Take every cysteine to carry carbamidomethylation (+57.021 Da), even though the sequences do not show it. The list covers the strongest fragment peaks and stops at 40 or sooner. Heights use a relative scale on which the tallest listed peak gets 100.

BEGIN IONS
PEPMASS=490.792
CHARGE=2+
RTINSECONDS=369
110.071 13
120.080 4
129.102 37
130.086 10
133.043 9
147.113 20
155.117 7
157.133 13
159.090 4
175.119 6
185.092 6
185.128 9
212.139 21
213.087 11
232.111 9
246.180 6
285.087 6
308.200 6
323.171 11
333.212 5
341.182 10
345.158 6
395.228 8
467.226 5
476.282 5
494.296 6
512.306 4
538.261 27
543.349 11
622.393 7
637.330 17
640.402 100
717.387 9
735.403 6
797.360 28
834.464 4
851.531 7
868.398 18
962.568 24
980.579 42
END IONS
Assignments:
mz,ion
147.11,y1
246.18,y2
543.35,y5
640.40,y6
341.18,b3
735.40,b7
834.46,b8
129.10,y1-H2O
130.09,y1-NH3
622.39,y6-H2O
323.17,b3-H2O
717.39,b7-H2O
980.58,prec
395.23,internal-PLSP
494.30,internal-PLSPV
Sequence: KPDPLSPVK 0.95
Molecular formula: C45H77N11O13 | Share of listed intensity explained: 52% | Measured neutral mass: 979.569 Da | Order not shown by the fragments: K1-D3, L5-P7

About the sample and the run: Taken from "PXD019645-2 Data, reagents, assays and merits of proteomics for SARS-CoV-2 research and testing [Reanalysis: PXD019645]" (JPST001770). Proteolytic enzyme: trypsin. Mass spectrometer used: Orbitrap Fusion Lumos.